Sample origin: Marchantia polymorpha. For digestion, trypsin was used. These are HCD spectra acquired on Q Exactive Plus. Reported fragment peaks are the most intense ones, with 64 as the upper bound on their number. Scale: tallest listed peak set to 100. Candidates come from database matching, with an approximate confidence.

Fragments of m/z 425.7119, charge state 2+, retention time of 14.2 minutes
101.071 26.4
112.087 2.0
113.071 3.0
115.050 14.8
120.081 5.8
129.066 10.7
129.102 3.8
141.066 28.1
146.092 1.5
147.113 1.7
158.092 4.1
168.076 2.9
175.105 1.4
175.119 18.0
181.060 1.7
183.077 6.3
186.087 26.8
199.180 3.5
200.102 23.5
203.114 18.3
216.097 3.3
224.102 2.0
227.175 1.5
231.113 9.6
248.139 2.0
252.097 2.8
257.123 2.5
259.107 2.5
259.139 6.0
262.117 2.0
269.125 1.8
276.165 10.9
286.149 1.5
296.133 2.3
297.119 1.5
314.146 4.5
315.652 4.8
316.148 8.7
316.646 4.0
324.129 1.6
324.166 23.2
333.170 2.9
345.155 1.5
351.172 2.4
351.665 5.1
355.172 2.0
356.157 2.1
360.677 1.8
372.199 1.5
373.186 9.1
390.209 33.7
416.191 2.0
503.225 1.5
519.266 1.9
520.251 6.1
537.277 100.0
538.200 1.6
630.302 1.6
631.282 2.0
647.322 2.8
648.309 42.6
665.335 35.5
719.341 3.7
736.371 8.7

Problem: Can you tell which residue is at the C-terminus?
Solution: Arginine, written R.

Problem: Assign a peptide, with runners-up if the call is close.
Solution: GGAQFNTR, probability 99%

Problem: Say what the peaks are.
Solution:
101.071,imm. Q
112.087,imm. R-NH3
115.050,b2
120.081,imm. F
129.066,int. GA
158.092,a3
168.076,b3-H2O
175.119,y1
186.087,b3
200.102,int. AQ
216.097,int. NT
257.123,int. GAQ
259.139,y2-NH3
262.117,int. FN
276.165,y2
286.149,a4
296.133,b4-H2O
297.119,b4-NH3
314.146,b4
324.166,y5-H2O++
333.170,y5++
372.199,y3-H2O
373.186,y3-NH3
390.209,y3
519.266,y4-H2O
520.251,y4-NH3
537.277,y4
647.322,y5-H2O
648.309,y5-NH3
665.335,y5
719.341,y6-NH3
736.371,y6